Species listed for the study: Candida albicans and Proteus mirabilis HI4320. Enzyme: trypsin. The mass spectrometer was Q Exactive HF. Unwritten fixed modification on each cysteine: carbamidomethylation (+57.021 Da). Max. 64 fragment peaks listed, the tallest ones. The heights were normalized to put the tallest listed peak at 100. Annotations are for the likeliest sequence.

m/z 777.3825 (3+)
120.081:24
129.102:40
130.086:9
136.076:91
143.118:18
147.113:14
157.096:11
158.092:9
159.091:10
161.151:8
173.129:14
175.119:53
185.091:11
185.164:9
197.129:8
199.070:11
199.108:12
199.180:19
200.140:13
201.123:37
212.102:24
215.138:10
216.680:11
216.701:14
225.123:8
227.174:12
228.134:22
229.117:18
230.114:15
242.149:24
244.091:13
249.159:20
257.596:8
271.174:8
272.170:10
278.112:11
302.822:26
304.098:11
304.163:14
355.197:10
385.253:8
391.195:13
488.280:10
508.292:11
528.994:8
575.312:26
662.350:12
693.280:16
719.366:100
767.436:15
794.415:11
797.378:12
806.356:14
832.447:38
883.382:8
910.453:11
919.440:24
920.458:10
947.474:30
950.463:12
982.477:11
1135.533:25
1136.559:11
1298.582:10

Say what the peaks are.
y1+ at 175.119, y2+ at 304.163, y4+ at 488.280, y5+ at 575.312, y6+ at 662.350, y7+ at 719.366, y8+ at 832.447, y9+ at 947.474, y11+ at 1135.533, y12+ at 1298.582, b2+ at 227.174, b8+ at 919.440, y1-NH3+ at 158.092, b14-H2O++ at 797.378, a2+ at 199.180, int(DI-CO) at 201.123, int(DI) at 229.117, int(NY) at 278.112, Y immonium at 136.076

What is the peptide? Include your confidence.
1. LLKDGNYDIYGMDIGSSAIER | very strong, 99%

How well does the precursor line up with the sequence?
The expected m/z is 777.3826, making the error -0.1 ppm.

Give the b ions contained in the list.
b2 and b8.